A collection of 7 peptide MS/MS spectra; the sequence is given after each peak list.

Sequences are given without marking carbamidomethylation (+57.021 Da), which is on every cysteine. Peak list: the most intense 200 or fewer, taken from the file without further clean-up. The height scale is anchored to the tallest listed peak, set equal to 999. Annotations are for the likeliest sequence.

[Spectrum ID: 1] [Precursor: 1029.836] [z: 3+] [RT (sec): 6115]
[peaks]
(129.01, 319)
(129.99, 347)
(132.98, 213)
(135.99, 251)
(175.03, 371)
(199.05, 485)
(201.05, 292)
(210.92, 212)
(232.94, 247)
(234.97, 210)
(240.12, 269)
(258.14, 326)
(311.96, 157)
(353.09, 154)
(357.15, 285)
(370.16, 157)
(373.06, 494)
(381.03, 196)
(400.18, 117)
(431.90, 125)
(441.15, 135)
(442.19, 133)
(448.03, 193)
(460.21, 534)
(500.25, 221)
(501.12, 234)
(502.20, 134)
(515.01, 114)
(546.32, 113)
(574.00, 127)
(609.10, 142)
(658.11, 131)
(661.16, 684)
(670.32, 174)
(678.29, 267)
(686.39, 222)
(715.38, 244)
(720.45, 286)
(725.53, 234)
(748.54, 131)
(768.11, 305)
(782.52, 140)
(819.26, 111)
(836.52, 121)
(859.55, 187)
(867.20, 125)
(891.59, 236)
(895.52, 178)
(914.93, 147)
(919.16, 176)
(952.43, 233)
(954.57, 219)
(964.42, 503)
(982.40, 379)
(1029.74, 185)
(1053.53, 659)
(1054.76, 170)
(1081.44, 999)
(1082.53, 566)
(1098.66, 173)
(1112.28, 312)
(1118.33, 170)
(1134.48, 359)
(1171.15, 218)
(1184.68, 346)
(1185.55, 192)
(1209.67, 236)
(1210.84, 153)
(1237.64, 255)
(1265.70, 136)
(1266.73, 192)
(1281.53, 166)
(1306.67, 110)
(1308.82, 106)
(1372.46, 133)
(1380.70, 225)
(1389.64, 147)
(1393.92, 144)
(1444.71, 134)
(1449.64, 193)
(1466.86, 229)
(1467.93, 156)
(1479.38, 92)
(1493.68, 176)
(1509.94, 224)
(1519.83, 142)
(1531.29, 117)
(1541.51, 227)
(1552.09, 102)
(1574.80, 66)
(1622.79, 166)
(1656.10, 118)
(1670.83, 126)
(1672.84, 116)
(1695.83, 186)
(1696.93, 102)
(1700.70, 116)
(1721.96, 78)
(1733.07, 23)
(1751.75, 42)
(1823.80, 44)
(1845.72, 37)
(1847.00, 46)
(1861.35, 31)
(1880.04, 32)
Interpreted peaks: 129.01 y(1)-H2O, 129.99 y(1)-NH3, 373.06 y(3), 400.18 b(3)-NH3, 460.21 y(4), 546.32 b(4), 661.16 b(5), 720.45 y(6), 964.42 y(8), 982.40 b(8), 1053.53 y(18)²⁺, 1081.44 b(9), 1082.53 b(9)+i, 1134.48 y(10), 1184.68 b(20)²⁺, 1209.67 b(10), 1210.84 b(10)+i, 1380.70 y(12), 1449.64 b(12)-NH3
Peptide: FRIEDSFSVKEQLQDMGLEDLFSPEK
Probability: 99%
Order not fixed by the main ion series: F1-E4, S6-S8, E11-Q14, D15-M16, G17-L18, E19-D20, L21-F22, P24-K26

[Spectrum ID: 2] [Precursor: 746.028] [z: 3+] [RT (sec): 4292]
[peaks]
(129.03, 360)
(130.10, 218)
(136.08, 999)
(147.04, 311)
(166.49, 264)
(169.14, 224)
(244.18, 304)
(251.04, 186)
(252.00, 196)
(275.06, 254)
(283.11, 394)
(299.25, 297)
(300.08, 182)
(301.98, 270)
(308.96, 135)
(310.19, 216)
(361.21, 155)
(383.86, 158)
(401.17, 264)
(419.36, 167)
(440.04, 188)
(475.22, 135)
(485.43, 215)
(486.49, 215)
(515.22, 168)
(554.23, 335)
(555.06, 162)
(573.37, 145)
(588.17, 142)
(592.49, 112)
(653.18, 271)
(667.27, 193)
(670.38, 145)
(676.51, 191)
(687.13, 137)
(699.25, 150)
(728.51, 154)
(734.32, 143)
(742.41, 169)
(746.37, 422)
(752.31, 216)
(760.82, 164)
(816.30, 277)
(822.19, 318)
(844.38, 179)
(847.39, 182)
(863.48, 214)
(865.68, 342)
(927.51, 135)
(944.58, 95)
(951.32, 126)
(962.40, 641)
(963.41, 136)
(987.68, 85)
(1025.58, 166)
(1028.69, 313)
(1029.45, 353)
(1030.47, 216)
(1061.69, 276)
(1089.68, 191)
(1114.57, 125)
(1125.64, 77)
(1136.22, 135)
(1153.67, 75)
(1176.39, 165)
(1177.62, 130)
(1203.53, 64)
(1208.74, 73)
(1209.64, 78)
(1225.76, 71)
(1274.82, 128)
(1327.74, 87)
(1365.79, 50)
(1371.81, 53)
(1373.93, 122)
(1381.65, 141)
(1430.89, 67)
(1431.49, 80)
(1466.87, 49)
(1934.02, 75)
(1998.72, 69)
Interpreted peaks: 129.03 y(1)-H2O, 136.08 immonium Y, 147.04 y(1), 310.19 y(2), 383.86 b(7)²⁺, 515.22 b(4) or b(9)²⁺, 554.23 b(5)-H2O, 555.06 b(5)-H2O+i, 734.32 y(6), 752.31 b(13)²⁺, 847.39 b(8)-H2O, 863.48 y(7), 865.68 b(8), 944.58 y(8)-H2O, 962.40 y(8), 963.41 y(8)+i, 1028.69 b(9), 1061.69 y(9), 1208.74 y(10), 1274.82 b(11), 1371.81 y(11), 1373.93 b(12)
Peptide: YLHTGPPVYFVVEDGHDYK
Probability: 99%
Order not fixed by the main ion series: Y1-P7, D14-D17

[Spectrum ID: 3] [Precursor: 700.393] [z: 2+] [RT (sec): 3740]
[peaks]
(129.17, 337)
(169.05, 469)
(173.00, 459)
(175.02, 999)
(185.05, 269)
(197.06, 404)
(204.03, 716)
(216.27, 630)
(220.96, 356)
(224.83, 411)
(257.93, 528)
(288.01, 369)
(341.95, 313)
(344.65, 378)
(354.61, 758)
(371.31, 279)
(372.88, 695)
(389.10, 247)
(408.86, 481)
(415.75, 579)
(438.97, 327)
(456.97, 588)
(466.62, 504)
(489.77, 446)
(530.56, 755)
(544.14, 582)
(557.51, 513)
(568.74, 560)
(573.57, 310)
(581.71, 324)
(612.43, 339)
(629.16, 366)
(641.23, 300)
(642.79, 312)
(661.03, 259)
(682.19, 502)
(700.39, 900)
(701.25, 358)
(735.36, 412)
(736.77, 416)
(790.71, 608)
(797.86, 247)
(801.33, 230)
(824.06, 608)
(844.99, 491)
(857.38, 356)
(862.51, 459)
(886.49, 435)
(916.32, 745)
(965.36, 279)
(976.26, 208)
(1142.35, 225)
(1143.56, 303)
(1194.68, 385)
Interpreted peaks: 175.02 y(1), 257.93 b(2), 371.31 b(3), 801.33 y(7)-H2O, 916.32 y(8), 965.36 b(9)-H2O, 1142.35 y(10)
Peptide: KELLPSSDIIER
Probability: 98%
Order not fixed by the main ion series: K1-E2, P5-E11

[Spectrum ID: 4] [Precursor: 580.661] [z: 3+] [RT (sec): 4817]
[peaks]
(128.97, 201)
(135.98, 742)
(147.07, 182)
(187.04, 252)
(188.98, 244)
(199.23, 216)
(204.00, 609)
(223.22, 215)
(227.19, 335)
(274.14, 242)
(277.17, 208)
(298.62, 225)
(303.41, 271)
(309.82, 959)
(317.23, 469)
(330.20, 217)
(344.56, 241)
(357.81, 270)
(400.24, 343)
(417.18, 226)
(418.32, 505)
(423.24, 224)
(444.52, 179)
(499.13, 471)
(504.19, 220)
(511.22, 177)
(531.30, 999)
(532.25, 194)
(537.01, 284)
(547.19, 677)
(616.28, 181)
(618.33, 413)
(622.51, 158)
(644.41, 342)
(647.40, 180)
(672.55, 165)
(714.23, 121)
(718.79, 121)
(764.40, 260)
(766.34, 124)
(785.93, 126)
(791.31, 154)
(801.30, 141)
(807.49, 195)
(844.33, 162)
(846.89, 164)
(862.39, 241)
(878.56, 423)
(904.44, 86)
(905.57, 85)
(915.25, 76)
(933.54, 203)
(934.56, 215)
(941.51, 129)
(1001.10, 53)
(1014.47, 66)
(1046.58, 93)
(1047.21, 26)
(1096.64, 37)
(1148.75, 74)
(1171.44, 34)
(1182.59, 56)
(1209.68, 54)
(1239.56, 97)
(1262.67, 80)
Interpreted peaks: 135.98 immonium Y, 147.07 y(1), 187.04 y(2)-NH3, 204.00 y(2), 274.14 b(4)²⁺, 317.23 y(3), 400.24 b(3), 418.32 y(4), 504.19 y(9)²⁺, 531.30 y(5), 532.25 y(5)+i, 547.19 b(4), 618.33 a(5), 644.41 y(6), 807.49 y(7), 862.39 b(7), 878.56 y(8), 933.54 b(8), 1096.64 b(9), 1209.68 b(10)
Peptide: RKDFVSEAYLLTLGK
Probability: 99%
Order not fixed by the main ion series: R1-D3, V5-S6

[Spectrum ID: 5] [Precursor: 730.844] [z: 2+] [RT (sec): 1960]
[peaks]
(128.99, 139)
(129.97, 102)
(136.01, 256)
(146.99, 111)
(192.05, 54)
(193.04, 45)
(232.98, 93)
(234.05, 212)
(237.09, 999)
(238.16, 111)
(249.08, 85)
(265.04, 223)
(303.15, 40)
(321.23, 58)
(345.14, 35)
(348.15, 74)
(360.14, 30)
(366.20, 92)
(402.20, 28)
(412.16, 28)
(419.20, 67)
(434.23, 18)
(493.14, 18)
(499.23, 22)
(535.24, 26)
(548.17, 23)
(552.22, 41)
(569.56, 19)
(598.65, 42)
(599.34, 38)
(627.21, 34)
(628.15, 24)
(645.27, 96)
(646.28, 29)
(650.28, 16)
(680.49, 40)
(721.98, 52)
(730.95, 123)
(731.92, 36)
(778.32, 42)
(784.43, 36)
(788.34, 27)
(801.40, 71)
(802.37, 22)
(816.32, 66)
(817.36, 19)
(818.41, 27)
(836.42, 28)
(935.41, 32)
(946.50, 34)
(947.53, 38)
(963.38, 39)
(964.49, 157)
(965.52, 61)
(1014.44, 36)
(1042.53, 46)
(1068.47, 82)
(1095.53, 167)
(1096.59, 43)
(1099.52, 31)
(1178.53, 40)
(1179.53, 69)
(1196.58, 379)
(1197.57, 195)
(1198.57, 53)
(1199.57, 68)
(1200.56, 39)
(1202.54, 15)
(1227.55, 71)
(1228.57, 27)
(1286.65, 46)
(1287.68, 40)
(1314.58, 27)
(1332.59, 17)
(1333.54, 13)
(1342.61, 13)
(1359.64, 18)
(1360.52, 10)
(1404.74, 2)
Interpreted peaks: 128.99 y(1)-H2O, 136.01 immonium Y, 146.99 y(1), 234.05 y(2), 237.09 a(2), 265.04 b(2), 345.14 y(3)-NH3, 348.15 b(3)-H2O, 366.20 b(3), 402.20 y(4)-NH3, 419.20 y(4), 627.21 y(6)-H2O, 645.27 y(6), 646.28 y(6)+i, 680.49 y(11)²⁺, 721.98 p-H2O²⁺, 784.43 y(7)-NH3, 788.34 a(6), 801.40 y(7), 802.37 y(7)+i, 816.32 b(6), 817.36 b(6)+i, 946.50 y(8)-H2O, 947.53 y(8)-NH3, 964.49 y(8), 965.52 y(8)+i, 1014.44 a(8), 1042.53 b(8), 1095.53 y(9), 1096.59 y(9)+i, 1099.52 b(9), 1178.53 y(10)-H2O, 1179.53 y(10)-NH3, 1196.58 y(10), 1197.57 y(10)+i, 1199.57 a(10), 1227.55 b(10), 1228.57 b(10)+i, 1286.65 a(11), 1314.58 b(11), 1342.61 y(11)-NH3, 1359.64 y(11), 1360.52 y(11)+i
Peptide: TYTMYRPEGQSK
Probability: 99%
Order not fixed by the main ion series: P7-E8

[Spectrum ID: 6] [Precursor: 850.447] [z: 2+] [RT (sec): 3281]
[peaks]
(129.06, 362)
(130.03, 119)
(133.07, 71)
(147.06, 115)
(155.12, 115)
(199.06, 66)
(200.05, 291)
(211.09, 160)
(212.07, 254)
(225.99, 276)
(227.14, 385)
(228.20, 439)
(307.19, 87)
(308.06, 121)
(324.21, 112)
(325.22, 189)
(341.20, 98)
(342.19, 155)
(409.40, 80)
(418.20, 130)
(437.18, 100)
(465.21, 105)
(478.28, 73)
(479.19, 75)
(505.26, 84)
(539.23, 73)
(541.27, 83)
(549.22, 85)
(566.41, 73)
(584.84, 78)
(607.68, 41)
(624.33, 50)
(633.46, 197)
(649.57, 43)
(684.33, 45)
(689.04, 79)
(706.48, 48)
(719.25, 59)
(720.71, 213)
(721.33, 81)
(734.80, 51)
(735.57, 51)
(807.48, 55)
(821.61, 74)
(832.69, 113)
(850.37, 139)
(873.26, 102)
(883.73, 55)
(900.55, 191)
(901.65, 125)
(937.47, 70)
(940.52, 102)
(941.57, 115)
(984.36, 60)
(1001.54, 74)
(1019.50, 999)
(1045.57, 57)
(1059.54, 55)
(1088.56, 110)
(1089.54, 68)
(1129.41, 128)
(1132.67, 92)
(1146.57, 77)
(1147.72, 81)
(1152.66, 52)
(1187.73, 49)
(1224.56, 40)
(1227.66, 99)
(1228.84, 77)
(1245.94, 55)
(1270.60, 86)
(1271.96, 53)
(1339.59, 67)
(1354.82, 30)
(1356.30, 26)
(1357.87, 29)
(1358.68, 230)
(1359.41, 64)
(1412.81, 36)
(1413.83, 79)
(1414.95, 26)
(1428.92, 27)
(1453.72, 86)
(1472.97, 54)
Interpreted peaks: 129.06 y(1)-H2O, 147.06 y(1), 200.05 a(2), 211.09 b(2)-NH3, 228.20 b(2), 324.21 b(3)-H2O, 325.22 b(3)-NH3, 342.19 b(3), 418.20 y(4), 505.26 y(5), 633.46 y(6), 1001.54 y(10)-H2O, 1019.50 y(10), 1132.67 y(11), 1358.68 y(13)
Peptide: NLNPELPTSTQSASLK
Probability: 99%
Order not fixed by the main ion series: N1-L2, P4-E5, P7-T10, A13-L15

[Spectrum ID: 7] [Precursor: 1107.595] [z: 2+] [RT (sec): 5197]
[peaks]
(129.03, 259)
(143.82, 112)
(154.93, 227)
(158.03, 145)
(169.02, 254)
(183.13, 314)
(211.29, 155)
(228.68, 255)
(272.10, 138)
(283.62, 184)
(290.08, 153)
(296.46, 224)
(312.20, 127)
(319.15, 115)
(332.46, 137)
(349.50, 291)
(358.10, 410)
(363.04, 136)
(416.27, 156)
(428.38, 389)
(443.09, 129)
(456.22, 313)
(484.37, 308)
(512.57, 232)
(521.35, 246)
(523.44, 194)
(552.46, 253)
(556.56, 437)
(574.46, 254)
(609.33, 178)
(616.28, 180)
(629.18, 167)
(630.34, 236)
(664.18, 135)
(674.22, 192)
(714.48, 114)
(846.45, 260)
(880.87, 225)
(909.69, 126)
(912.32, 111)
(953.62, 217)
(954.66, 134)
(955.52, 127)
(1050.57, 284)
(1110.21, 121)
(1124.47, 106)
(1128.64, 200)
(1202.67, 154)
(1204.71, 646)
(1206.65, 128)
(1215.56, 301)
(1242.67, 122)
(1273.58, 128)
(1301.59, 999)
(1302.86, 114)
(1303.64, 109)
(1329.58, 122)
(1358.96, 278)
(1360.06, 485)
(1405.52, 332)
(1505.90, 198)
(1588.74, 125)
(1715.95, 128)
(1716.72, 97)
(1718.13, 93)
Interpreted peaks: 312.20 y(2), 556.56 y(4), 714.48 y(6), 953.62 y(9), 954.66 y(9)+i, 1050.57 y(10), 1204.71 y(12), 1301.59 y(13), 1358.96 b(14) or y(14), 1505.90 y(15), 1715.95 y(17)
Peptide: LLNGTPLFGPPGPPAAASPFHR
Probability: 90%
Order not fixed by the main ion series: L1-T5, P6-L7, F8-G9, P11-G12, P14-A16, A17-S18, P19-F20, H21-R22

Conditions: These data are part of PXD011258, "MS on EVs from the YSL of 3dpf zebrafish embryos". Source species: Danio rerio. Enzyme: trypsin. Recorded with HCD fragmentation (instrument: LTQ Orbitrap). Fragments were measured at unit resolution, so match them within 0.5 m/z.